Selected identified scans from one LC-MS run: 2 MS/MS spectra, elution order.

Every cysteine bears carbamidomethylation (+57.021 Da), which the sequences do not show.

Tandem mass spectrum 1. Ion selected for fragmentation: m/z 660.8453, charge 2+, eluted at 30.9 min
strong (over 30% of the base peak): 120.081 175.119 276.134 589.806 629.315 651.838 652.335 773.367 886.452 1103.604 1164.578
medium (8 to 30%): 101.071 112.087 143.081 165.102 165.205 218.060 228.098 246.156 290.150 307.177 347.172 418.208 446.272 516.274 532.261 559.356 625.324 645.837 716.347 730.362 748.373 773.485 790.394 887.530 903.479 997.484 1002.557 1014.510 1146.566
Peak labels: 101.071 (Imm-Q); 112.087 (Imm-R-NH3); 120.081 (Imm-F); 143.081 (b2); 175.119 (y1); 276.134 (int FQ); 290.150 (b3); 347.172 (int AFQ); 418.208 (b4); 516.274 (y8^2+); 532.261 (y3-NH3); 589.806 (y9^2+); 625.324 (y10^2+); 629.315 (y4-NH3); 651.838 (prec-H2O^2+); 652.335 (prec-NH3^2+); 716.347 (y5-NH3); 773.367 (y6-NH3); 790.394 (y6); 886.452 (y7-NH3); 903.479 (y7); 1014.510 (y8-NH3); 1146.566 (b10)
Sequences that fit: {"AAFQLGSPW[Dioxidation]RR": "90%"}

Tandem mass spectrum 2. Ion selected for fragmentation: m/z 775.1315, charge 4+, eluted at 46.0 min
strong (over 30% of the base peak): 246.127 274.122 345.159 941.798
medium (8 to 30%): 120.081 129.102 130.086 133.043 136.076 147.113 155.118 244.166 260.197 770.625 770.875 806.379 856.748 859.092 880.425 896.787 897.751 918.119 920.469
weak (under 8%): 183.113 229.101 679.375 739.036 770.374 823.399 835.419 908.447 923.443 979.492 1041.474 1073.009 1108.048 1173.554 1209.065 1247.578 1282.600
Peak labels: 120.081 (Imm-F); 129.102 (y1-H2O); 130.086 (y1-NH3); 133.043 (a1); 147.113 (y1); 246.127 (a2); 260.197 (y2); 274.122 (b2); 345.159 (b3); 679.375 (y6); 739.036 (y18^3+); 770.374 (prec-H2O^4+); 770.625 (prec-NH3^4+); 770.875 (prec-NH3^4+ 13C); 856.748 (y21^3+); 880.425 (y22^3+); 918.119 (y23^3+); 923.443 (y8); 941.798 (y24^3+); 979.492 (y25^3+); 1108.048 (y18^2+)
Sequences that fit: {"CLALATHDNPLRREEM[Oxidation]HLEDSANFIK with an M+1 precursor": "85%"}

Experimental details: Sample from Homo sapiens. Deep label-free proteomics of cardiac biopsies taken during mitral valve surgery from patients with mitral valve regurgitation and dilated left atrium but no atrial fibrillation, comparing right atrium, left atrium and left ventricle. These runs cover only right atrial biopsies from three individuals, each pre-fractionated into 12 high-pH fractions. Experimental condition: material: right atrium biopsy; clinical group: mitral valve regurgitation; fraction: 7. Enzymatic digestion was performed using trypsin. The instrument in this experiment was Q Exactive; ions were fragmented by HCD.